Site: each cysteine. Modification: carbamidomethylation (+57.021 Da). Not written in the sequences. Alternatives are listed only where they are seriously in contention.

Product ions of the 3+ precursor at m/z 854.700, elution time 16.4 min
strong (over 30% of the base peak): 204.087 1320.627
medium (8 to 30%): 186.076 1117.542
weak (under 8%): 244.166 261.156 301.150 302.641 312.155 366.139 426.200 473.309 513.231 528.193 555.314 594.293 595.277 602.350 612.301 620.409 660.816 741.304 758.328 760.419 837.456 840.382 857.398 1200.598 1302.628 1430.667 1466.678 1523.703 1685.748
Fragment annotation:
HexNAc-H2O oxonium 186.076
HexNAc oxonium 204.087
y3 261.156
HexHexNAc oxonium 366.139
y5 473.309
Hex2HexNAc oxonium 528.193
y6 602.350
Y1^2 660.816
b8-NH3 741.304
b8 758.328
y8 760.419
b9 857.398
Y0 1117.542
Y1 1320.627
Y1+Fuc 1466.678
Y2 1523.703
Y3 1685.748
Interpretation: AGN[Glycan:HexNAc4Hex3Fuc1]DSAELVGGK
Assignment confidence: 90%
Monoisotopic mass: 2561.0750 Da

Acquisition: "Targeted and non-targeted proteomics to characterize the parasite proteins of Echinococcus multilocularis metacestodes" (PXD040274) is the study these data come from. The sample derives from Echinococcus multilocularis. Sample conditions: material: metacestode vesicle tissue; method: nanoLC C18, Q Exactive, data-dependent label-free. Enzymatic digestion was performed using trypsin. Ion dissociation was performed by HCD.